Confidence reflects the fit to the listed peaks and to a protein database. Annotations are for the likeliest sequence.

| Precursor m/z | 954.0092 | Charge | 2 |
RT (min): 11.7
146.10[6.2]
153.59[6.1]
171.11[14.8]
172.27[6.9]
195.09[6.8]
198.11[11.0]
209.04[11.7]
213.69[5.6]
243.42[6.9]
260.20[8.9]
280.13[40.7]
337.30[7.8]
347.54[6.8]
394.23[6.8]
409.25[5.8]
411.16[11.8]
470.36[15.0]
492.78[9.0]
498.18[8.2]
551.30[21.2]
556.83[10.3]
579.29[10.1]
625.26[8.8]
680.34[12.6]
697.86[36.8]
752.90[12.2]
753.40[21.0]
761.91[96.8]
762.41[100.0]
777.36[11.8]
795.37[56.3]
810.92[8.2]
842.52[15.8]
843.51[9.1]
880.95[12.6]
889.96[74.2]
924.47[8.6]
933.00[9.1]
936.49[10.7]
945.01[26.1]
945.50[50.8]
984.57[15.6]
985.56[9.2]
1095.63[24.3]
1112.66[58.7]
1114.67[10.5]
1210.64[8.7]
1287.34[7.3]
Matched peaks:
260.20  y2
842.52  y7
1112.66  y9
556.83  y9 2+
761.91  y13 2+
171.11  b2
579.29  b6
680.34  b7
795.37  b8
880.95  b16 2+
1095.63  y9-NH3
1210.64  y10-NH3
752.90  y13-H2O 2+
753.40  y13-NH3 2+
810.92  y14-NH3 2+
777.36  b8-H2O
551.30  a6
945.01  precursor-H2O 2+
945.50  precursor-NH3 2+
195.09  internal GH
411.16  internal DGHT
762.41  y13 2+ M+1
Peptide call: VAVDGHTDNRPIRSELK
Estimated confidence: confident
Alternatives: none close
Modified residues: none | Formula: C80H135N27O27 | Mass error: +0.9 ppm | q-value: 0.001 | From protein: Putative Outer membrane protein, OmpA/MotB family (NITMOv2_0198, A0A0K2G6R5)

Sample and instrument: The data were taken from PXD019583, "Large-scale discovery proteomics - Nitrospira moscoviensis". The sample was obtained from Nitrospira moscoviensis. Sample details: strain: M-1; genome: NZ_CP011801.1; material: cells; medium: NOB mineral salts medium with nitrite; setting: membrane bioreactor, steady state; extract: membrane protein fraction (DDM solubilised). Proteolysis: trypsin. Instrument = Q Exactive.